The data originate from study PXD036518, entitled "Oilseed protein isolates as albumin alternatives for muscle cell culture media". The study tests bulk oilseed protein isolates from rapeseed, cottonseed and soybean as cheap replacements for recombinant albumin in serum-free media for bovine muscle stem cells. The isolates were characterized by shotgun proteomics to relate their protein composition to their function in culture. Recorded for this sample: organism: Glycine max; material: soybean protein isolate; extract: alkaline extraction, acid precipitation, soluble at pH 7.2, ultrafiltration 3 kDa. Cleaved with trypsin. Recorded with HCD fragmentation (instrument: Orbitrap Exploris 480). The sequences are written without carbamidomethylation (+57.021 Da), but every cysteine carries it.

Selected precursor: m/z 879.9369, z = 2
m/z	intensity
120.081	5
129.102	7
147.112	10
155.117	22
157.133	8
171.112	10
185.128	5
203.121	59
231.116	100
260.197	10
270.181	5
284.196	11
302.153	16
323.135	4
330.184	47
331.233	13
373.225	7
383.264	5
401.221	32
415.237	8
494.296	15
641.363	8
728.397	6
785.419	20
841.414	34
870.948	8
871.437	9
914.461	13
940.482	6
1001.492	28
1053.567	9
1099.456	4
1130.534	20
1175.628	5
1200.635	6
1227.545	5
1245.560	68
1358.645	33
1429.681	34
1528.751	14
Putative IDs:
1. VMVAIDESEGSFYALK - confident, 99%
PTMs: none | Chemical formula: C79H123N17O26S | Matched intensity: 84% | Bonds covered: 14 of 15 | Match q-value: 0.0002 | Source protein: UspA domain-containing protein (LOC100804300, I1JFX0) | Position in protein: 24-39 | Residues the ladder does not order: V1-M2
Fragment matches: 120.081 Imm-F | 129.102 y1-H2O | 147.112 y1 | 157.133 int AI-CO | 171.112 int VA | 185.128 int AI | 203.121 a2 | 231.116 b2 | 260.197 y2 | 284.196 int VAI | 302.153 int MVA | 330.184 b3 | 331.233 y3 | 373.225 a4 | 401.221 b4 | 415.237 int MVAI | 494.296 y4 | 641.363 y5 | 728.397 y6 | 785.419 y7 | 914.461 y8 | 1001.492 y9 | 1130.534 y10 | 1227.545 y11-H2O | 1245.560 y11 | 1358.645 y12 | 1429.681 y13 | 1528.751 y14